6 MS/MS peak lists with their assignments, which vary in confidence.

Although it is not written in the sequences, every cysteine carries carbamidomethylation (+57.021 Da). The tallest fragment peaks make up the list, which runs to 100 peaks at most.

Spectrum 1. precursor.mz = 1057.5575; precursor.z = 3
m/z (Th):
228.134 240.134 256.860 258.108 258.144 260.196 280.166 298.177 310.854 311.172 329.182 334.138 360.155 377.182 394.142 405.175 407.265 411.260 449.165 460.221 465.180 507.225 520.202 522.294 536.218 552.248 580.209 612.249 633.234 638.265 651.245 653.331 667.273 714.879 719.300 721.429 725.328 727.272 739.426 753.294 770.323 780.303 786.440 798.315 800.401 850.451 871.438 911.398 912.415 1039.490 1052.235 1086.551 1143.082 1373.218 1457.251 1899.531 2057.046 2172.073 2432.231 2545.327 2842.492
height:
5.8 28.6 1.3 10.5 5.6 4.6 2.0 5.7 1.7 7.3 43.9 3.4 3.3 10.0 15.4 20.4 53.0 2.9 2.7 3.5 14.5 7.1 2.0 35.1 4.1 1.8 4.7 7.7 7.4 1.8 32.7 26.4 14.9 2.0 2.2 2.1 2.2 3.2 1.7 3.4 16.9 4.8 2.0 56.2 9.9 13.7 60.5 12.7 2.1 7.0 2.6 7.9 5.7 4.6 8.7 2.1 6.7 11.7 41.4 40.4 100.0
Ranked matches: unassigned

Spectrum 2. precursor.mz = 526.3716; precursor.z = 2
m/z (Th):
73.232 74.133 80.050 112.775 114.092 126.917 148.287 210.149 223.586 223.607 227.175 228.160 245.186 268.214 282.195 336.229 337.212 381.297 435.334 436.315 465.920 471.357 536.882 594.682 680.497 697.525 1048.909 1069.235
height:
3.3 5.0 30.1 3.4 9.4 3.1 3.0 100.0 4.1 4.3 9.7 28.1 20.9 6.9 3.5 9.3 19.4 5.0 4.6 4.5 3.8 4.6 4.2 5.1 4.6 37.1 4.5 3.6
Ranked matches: no peptide assigned

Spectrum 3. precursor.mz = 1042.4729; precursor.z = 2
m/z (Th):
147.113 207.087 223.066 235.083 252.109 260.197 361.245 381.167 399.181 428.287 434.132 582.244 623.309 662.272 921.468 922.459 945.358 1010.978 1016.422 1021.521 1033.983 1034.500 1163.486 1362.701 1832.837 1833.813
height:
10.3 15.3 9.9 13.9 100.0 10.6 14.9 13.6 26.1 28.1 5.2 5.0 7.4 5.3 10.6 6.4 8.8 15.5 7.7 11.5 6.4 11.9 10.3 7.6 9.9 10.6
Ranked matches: not identified

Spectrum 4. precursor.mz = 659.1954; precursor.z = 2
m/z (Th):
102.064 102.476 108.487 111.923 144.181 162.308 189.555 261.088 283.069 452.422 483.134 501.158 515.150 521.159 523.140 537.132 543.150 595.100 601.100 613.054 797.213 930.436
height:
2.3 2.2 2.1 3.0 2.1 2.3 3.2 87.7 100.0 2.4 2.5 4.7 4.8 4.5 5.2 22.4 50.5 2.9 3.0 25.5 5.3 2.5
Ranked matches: none found

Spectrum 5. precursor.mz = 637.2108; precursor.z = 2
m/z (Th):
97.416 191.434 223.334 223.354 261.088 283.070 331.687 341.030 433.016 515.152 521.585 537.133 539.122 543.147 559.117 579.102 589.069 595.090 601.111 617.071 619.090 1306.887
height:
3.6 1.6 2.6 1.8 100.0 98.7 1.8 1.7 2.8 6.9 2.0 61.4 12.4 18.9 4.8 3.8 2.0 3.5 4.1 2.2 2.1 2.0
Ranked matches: unknown

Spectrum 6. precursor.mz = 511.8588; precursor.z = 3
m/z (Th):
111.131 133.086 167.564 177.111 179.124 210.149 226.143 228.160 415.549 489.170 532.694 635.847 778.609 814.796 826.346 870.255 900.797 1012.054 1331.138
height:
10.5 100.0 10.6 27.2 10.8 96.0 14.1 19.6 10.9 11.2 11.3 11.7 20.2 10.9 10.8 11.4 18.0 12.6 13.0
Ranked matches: unknown

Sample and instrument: This sample is of Nitrososphaera viennensis EN76 origin. Digestion protease: trypsin. Instrument | Q Exactive Plus. Charge deconvolution was applied to those fragments whose charge was readable.